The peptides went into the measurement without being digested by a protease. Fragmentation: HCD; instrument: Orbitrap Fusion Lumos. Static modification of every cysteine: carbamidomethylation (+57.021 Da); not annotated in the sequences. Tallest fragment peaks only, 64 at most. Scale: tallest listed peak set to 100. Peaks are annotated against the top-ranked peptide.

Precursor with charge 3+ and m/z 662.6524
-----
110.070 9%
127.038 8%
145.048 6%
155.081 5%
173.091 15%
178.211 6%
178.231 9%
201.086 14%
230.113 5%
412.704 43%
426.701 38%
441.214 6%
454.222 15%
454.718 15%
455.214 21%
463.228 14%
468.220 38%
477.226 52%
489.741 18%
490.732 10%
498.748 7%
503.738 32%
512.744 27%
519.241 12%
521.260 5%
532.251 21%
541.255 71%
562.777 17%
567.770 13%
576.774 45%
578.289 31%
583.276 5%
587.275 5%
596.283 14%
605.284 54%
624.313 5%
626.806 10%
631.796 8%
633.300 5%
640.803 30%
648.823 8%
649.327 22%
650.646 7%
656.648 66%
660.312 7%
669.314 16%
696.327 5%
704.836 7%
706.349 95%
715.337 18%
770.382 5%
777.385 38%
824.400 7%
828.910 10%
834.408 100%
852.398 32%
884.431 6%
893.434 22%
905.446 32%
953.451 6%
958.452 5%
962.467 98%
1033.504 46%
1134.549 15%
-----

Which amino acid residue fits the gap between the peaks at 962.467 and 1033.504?
It works out to 71.037, which fits alanine (A) (residue mass 71.037).

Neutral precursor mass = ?
1984.935 Da, i.e. (m/z − 1.00728) × 3.

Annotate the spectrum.
y6 at 578.29; y7 at 649.33; y8 at 706.35; y9 at 777.39; y10 at 834.41; y11 at 905.45; y12 at 962.47; y13 at 1033.50; y14 at 1134.55; y19++ at 828.91; y20++ at 893.43; b2 at 201.09; b5 at 587.28; b7 at 715.34; b8 at 852.40; b8++ at 426.70; b9 at 953.45; b9++ at 477.23; b10++ at 512.74; b11++ at 541.26; b12++ at 576.77; b13++ at 605.28; b14++ at 640.80; b15++ at 669.31; b16++ at 704.84; y20-H2O++ at 884.43; b9-H2O++ at 468.22; b10-H2O++ at 503.74; b11-H2O++ at 532.25; b13-H2O++ at 596.28; b14-H2O++ at 631.80; b15-H2O++ at 660.31; a2 at 173.09; a8 at 824.40; prec-H2O+++ at 656.65; internal-TAG at 230.11; imm. H at 110.07

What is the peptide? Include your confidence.
1. AEETRAGHTAGAGAGAGTRASS	99%

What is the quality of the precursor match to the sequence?
Theoretical m/z 662.6510; mass error +2.2 ppm.

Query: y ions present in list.
y6, y7, y8, y9, y10, y11, y12, y13, y14, y19 and y20.

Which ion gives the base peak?
m/z 834.408 is due to y10, that is, the last 10 residues (GAGAGTRASS), charge 1+.